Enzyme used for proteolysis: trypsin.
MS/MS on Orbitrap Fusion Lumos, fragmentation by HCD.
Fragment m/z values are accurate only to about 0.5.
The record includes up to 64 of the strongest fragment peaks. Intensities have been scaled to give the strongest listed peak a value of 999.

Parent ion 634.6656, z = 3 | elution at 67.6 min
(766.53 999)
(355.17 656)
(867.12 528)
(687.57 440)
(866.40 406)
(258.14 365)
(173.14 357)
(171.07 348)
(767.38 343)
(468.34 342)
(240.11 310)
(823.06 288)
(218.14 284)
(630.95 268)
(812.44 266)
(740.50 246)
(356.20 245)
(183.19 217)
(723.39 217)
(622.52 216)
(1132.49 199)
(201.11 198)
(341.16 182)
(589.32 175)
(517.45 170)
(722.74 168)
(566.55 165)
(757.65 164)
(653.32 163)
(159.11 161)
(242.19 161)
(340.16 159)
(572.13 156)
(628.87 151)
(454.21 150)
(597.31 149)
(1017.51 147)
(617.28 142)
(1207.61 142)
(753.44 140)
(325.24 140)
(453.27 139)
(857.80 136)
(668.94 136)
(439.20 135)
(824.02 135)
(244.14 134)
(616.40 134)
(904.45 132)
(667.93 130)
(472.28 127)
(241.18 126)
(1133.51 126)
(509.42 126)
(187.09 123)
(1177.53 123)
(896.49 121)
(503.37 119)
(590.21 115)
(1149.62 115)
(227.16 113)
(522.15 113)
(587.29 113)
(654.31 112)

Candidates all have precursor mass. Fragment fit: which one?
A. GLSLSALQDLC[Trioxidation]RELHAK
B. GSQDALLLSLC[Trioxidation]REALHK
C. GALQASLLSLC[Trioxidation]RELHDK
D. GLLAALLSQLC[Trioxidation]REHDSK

A
Number of matched b and y ions: 20 for A, 11 for B, 4 for C and 4 for D.

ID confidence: 0.90
Fragment matches: 171.07 -> b2, 201.11 -> y2-NH3, 218.14 -> y2, 240.11 -> b3-H2O, 258.14 -> b3, 340.16 -> y8³⁺, 355.17 -> y3, 468.34 -> y4, 509.42 -> y8²⁺, 597.31 -> y5, 628.87 -> p-H2O³⁺, 630.95 -> y10²⁺, 653.32 -> b12²⁺, 687.57 -> y11²⁺, 722.74 -> y12²⁺, 753.44 -> y6, 766.53 -> y13²⁺, 823.06 -> y14²⁺, 866.40 -> y15²⁺, 904.45 -> y7, 1017.51 -> y8, 1132.49 -> y9, 1133.51 -> y9 13C, 1149.62 -> b11